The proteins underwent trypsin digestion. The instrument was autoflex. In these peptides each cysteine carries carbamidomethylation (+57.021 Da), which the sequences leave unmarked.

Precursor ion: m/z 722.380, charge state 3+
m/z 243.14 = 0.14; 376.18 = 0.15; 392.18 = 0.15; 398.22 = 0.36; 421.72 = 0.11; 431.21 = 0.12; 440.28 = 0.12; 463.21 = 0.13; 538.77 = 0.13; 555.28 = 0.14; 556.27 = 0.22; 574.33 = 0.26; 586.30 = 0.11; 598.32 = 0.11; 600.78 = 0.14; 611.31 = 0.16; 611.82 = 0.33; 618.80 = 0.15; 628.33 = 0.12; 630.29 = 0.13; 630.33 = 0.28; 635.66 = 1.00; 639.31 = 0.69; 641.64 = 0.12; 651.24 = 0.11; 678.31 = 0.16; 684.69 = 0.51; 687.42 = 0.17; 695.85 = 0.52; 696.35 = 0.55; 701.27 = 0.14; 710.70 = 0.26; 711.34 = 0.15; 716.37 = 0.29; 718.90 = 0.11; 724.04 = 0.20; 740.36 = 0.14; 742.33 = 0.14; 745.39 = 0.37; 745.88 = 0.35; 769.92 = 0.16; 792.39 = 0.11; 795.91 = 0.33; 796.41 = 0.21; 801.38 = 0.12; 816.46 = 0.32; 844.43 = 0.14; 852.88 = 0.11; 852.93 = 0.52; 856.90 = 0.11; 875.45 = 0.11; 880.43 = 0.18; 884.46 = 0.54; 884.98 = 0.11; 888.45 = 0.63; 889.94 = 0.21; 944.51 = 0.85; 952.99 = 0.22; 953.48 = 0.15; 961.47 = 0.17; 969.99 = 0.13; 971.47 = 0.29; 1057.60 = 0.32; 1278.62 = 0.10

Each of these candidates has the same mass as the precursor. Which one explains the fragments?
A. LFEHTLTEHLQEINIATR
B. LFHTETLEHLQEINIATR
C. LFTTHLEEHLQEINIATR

Pick B, LFHTETLEHLQEINIATR. Matches among the b and y ions: 10 for A, 13 for B and 10 for C.

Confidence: very high
Peak assignments: {"b3": 398.22, "b7^2": 421.72, "y5": 574.33, "b10^2": 611.31, "y16^3": 635.66, "y17^3": 684.69, "y6": 687.42, "b6-H2O": 711.34, "precursor-H2O^3": 716.37, "y12^2": 718.90, "b13^2": 796.41, "y7": 816.46, "b14-H2O^2": 844.43, "y15-H2O^2": 875.45, "y15^2": 884.46, "y8": 944.51, "y16^2": 952.99, "b8-H2O": 953.48, "b8": 971.47, "y9": 1057.60}